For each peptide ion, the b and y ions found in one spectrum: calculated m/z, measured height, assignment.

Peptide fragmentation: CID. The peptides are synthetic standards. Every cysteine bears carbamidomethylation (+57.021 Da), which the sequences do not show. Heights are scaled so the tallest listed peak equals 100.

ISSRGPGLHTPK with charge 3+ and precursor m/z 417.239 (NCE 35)
#1 147.113 , 1 [y1]
#2 173.110 , 3 [y3^2]
#3 201.123 , 3 [b2]
#4 222.632 , 1 [b4^2]
#5 241.640 , 2 [y4^2]
#6 244.166 , 2 [y2]
#7 251.143 , 1 [b5^2]
#8 288.155 , 1 [b3]
#9 298.182 , 1 [y5^2]
#10 299.669 , 1 [b6^2]
#11 328.180 , 1 [b7^2]
#12 345.213 , 2 [y3]
#13 375.219 , 1 [y7^2]
#14 384.722 , 1 [b8^2]
#15 403.730 , 1 [y8^2]
#16 444.257 , 1 [b4]
#17 453.251 , 2 [b9^2]
#18 481.780 , 1 [y9^2]
#19 482.272 , 2 [y4]
#20 501.278 , 1 [b5]
#21 503.775 , 3 [b10^2]
#22 525.296 , 38 [y10^2]
#23 552.301 , 2 [b11^2]
#24 568.812 , 100 [y11^2]
#25 595.356 , 1 [y5]
#26 598.331 , 1 [b6]
#27 652.378 , 1 [y6]
#28 655.352 , 1 [b7]
#29 749.430 , 1 [y7]
#30 768.436 , 1 [b8]
#31 806.452 , 1 [y8]
#32 905.495 , 1 [b9]
#33 962.553 , 1 [y9]
#34 1006.543 , 1 [b10]

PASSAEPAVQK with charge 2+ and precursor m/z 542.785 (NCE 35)
#1 169.097 , 16 [b2]
#2 256.129 , 14 [b3]
#3 271.668 , 1 [y5^2]
#4 275.171 , 9 [y2]
#5 343.161 , 6 [b4]
#6 371.708 , 1 [y7^2]
#7 374.240 , 9 [y3]
#8 414.198 , 14 [b5]
#9 415.224 , 3 [y8^2]
#10 445.277 , 3 [y4]
#11 458.740 , 2 [y9^2]
#12 494.259 , 1 [y10^2]
#13 640.294 , 1 [b7]
#14 671.372 , 38 [y6]
#15 711.331 , 6 [b8]
#16 742.409 , 29 [y7]
#17 810.399 , 13 [b9]
#18 829.441 , 26 [y8]
#19 916.473 , 100 [y9]
#20 938.458 , 9 [b10]
#21 987.511 , 16 [y10]

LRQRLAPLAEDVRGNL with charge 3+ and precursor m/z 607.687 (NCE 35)
#1 230.137 , 2 [y4^2]
#2 246.145 , 3 [y2]
#3 270.192 , 3 [b2]
#4 277.680 , 6 [b4^2]
#5 303.166 , 3 [y3]
#6 334.222 , 3 [b5^2]
#7 337.185 , 1 [y6^2]
#8 369.740 , 5 [b6^2]
#9 398.251 , 4 [b3]
#10 418.267 , 3 [b7^2]
#11 437.225 , 4 [y8^2]
#12 459.267 , 4 [y4]
#13 474.809 , 9 [b8^2]
#14 510.327 , 10 [b9^2]
#15 542.293 , 56 [y10^2]
#16 554.352 , 9 [b4]
#17 558.336 , 87 [y5]
#18 574.849 , 100 [b10^2]
#19 577.812 , 18 [y11^2]
#20 632.362 , 85 [b11^2]
#21 634.354 , 9 [y12^2]
#22 667.436 , 8 [b5]
#23 673.363 , 10 [y6]
#24 712.404 , 11 [y13^2]
#25 738.473 , 12 [b6]
#26 759.947 , 11 [b13^2]
#27 776.434 , 12 [y14^2]
#28 788.458 , 20 [b14^2]
#29 802.405 , 7 [y7]
#30 845.479 , 39 [b15^2]
#31 854.484 , 13 [y15^2]
#32 873.442 , 14 [y8]
#33 948.610 , 3 [b8]
#34 986.527 , 6 [y9]
#35 1019.647 , 1 [b9]
#36 1083.579 , 5 [y10]
#37 1154.616 , 1 [y11]
#38 1263.717 , 1 [b11]
#39 1267.700 , 1 [y12]
#40 1362.785 , 1 [b12]

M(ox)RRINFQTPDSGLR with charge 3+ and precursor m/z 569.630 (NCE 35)
#1 173.116 , 1 [y3^2]
#2 175.119 , 3 [y1]
#3 230.626 , 1 [b3^2]
#4 274.145 , 1 [y5^2]
#5 287.168 , 1 [b4^2]
#6 288.203 , 1 [y2]
#7 304.144 , 1 [b2]
#8 322.672 , 4 [y6^2]
#9 344.190 , 1 [b5^2]
#10 345.224 , 1 [y3]
#11 373.196 , 1 [y7^2]
#12 417.724 , 2 [b6^2]
#13 432.257 , 72 [y4]
#14 437.225 , 1 [y8^2]
#15 460.245 , 1 [b3]
#16 481.753 , 2 [b7^2]
#17 510.759 , 1 [y9^2]
#18 532.277 , 4 [b8^2]
#19 547.283 , 4 [y5]
#20 573.329 , 1 [b4]
#21 624.323 , 1 [y11^2]
#22 638.317 , 100 [b10^2]
#23 644.336 , 14 [y6]
#24 681.833 , 1 [b11^2]
#25 687.372 , 1 [b5]
#26 702.373 , 2 [y12^2]
#27 710.344 , 8 [b12^2]
#28 745.384 , 6 [y7]
#29 766.886 , 14 [b13^2]
#30 780.424 , 1 [y13^2]
#31 834.440 , 1 [b6]
#32 873.442 , 1 [y8]
#33 962.499 , 1 [b7]
#34 1020.511 , 1 [y9]
#35 1134.554 , 1 [y10]
#36 1247.638 , 1 [y11]
#37 1403.739 , 1 [y12]